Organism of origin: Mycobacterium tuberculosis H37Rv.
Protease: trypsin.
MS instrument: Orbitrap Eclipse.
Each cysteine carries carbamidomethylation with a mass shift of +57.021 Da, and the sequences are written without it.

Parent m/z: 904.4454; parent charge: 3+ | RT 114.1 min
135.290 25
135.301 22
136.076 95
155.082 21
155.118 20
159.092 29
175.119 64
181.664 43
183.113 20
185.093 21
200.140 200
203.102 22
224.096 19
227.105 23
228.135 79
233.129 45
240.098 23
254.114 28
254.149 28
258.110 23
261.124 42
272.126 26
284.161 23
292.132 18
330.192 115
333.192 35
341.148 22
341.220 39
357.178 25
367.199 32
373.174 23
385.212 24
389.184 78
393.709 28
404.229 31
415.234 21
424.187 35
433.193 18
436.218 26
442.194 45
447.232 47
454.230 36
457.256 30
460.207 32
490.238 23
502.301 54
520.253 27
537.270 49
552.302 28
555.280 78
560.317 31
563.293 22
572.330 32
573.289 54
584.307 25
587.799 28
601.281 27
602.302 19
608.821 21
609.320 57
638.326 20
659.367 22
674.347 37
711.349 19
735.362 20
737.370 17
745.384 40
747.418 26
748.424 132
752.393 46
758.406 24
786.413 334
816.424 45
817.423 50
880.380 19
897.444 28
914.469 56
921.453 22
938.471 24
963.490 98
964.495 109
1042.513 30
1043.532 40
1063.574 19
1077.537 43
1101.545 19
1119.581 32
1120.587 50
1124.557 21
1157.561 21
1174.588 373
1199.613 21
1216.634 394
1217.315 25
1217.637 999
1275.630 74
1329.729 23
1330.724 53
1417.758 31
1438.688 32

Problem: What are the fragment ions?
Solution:
- y1 +R, 175.119
- y4 +SQG, 447.232
- y5 +I, 560.317
- y7 +PE, 786.413
- y7++, 393.709
- y8 +Q, 914.469
- y9 +Y, 1077.537
- y10 +P, 1174.588
- y10++, 587.799
- y11 +T, 1275.630
- y11++, 638.326
- y12 +Y, 1438.688
- b2 +NI, 228.135
- b3 +I, 341.220
- b5 +EN, 584.307
- b7 +PA, 752.393
- b8 +W, 938.471
- b9 +Y, 1101.545
- y8-NH3, 897.444
- y10-NH3, 1157.561
- y12-NH3++, 711.349
- b7-NH3, 735.362
- b8-NH3, 921.453
- a2, 200.140
- internal-ENP, 341.148
- internal-IEN, 357.178
- internal-PYQ, 389.184
- internal-IENP, 454.230
- internal-PEISQ, 555.280
- immonium Y, 136.076
- immonium W, 159.092

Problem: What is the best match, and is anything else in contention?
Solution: NIIENPAWYTAYTPYQPEISQGR [near certain]
Probable co-eluting peptide: TTSTSLPGVFAAGDLVDR/2 at m/z 903.97, with b2 203.102, y4 502.301, y6 674.347, y7 745.384, y8 816.424, y9 963.490, y11 1119.581, y12 1216.634